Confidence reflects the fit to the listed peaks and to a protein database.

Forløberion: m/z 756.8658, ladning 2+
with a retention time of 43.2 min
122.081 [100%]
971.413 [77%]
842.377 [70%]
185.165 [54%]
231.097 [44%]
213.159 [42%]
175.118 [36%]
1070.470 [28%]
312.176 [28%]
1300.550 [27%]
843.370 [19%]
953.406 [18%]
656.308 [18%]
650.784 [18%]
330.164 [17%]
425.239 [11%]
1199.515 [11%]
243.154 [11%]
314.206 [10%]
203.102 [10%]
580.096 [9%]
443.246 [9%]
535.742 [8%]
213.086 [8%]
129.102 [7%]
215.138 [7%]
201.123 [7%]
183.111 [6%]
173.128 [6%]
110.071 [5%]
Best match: VLTEVEGETNEHR
P(correct): 99%
Calculated mass: 1511.7216 Da
Share of listed intensity explained: 73%
Cleavages seen: 8 of 12
Fragment annotation:
- 110.071: imm(H)
- 175.118: y1
- 185.165: a2
- 203.102: int TE-28
- 213.086: int TE-18
- 213.159: b2
- 215.138: int LT
- 231.097: int TE
- 312.176: y2
- 314.206: b3
- 330.164: int TEV
- 425.239: b4-18
- 443.246: b4
- 535.742: y9^2
- 650.784: y11^2
- 656.308: y5
- 842.377: y7
- 953.406: y8-18
- 971.413: y8
- 1070.470: y9
- 1199.515: y10

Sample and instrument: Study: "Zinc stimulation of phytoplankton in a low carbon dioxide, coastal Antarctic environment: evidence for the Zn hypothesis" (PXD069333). Sample details: organism: marine phytoplankton community (marine metagenome); material: seawater particulate biomass on GFF filter; setting: coastal Antarctic surface ocean, shipboard incubation. Peptides were produced with trypsin as the protease. The peptides were measured on Orbitrap Fusion.